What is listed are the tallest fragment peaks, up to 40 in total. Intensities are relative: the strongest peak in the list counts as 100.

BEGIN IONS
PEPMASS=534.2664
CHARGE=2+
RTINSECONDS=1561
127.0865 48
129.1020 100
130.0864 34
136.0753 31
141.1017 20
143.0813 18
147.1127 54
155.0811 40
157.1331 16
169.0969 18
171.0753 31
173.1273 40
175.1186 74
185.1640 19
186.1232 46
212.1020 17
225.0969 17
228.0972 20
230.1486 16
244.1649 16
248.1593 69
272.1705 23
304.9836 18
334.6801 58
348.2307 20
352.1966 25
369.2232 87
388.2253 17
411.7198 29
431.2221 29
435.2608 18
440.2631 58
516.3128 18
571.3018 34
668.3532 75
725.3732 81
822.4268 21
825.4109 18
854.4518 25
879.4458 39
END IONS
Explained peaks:
* 175.1186 = y1
* 272.1705 = y2
* 369.2232 = y3
* 440.2631 = y4
* 571.3018 = y5
* 668.3532 = y6
* 334.6801 = y6++
* 725.3732 = y7
* 822.4268 = y8
* 411.7198 = y8++
* 879.4458 = y9
* 352.1966 = y3-NH3
* 171.0753 = b2-H2O
* 228.0972 = b3-H2O
* 127.0865 = int GP-CO
* 141.1017 = int AP-CO
* 155.0811 = int GP
* 169.0969 = int AP
* 212.1020 = int GPG
Candidate sequences:
1. STGPGPMAPPR (99%)
Elemental formula: C45H74N14O14S; Calculated mass: 1066.5230 Da; Mass error: -4.4 ppm; Intensity explained: 56%; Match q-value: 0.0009; Protein: Transcription intermediary factor 1-beta (Trim28, Q62318); Protein positions: 418-428; Neutral mass: 1066.518 Da; Termini: one end was not made by the enzyme

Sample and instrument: The sample was obtained from Mus musculus. Conditions of this sample: material: male germ cells; fraction: fraction 3. Digestion of the proteins employed trypsin. The peptide ions were fragmented by HCD; the mass spectrometer was Q Exactive HF.